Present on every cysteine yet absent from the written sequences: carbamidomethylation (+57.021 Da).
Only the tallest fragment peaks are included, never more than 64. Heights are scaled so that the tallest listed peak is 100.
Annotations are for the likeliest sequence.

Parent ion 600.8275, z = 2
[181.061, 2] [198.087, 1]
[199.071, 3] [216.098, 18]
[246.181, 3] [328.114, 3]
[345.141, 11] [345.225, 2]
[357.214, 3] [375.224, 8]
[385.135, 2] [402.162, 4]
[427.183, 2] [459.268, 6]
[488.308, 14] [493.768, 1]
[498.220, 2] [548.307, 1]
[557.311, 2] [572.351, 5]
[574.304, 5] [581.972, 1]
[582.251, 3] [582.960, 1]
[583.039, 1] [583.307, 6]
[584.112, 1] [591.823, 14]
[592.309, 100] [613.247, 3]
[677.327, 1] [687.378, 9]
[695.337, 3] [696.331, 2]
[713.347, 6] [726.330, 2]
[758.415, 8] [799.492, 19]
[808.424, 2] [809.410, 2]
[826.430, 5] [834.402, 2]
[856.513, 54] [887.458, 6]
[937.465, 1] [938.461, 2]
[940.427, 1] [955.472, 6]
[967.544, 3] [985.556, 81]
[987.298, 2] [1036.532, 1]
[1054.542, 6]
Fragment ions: y2 (246.181), y3 (375.224), y4 (488.308), y7 (799.492), y8 (856.513), y9 (985.556), y10^2+ (557.311), b2 (216.098), b3 (345.141), b4 (402.162), b7 (713.347), b8 (826.430), b9 (955.472), b10 (1054.542), y3-H2O (357.214), y9-H2O (967.544), y10-H2O^2+ (548.307), b2-H2O (198.087), b2-NH3 (199.071), b3-NH3 (328.114), b4-NH3 (385.135), b6-H2O (582.251), b7-H2O (695.337), b8-H2O (808.424), b8-NH3 (809.410), b9-H2O (937.465), b10-H2O (1036.532), parent-H2O^2+ (591.823), parent-NH3^2+ (592.309), b9-H2O isotope (938.461)
Sequence: SQEGPTIIEVK
Reliability: 0.99
PTMs: none
Precursor error: +0.6 ppm
Intensity explained: 84%
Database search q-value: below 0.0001
Taxon: Staphylococcus aureus
Order not fixed by the main ion series: P5-I7

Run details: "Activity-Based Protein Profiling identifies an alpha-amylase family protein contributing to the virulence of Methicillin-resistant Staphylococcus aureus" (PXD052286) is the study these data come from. Taxonomy: Staphylococcus aureus. Sample details: strain: USA300 JE2; material: cells; medium: tryptic soy agar with 100 mM MgCl2; time: 24 h growth; extract: streptavidin enrichment of probe-labelled proteins. For digestion, trypsin was used. The spectra come from LTQ Orbitrap, and fragmentation was by CID.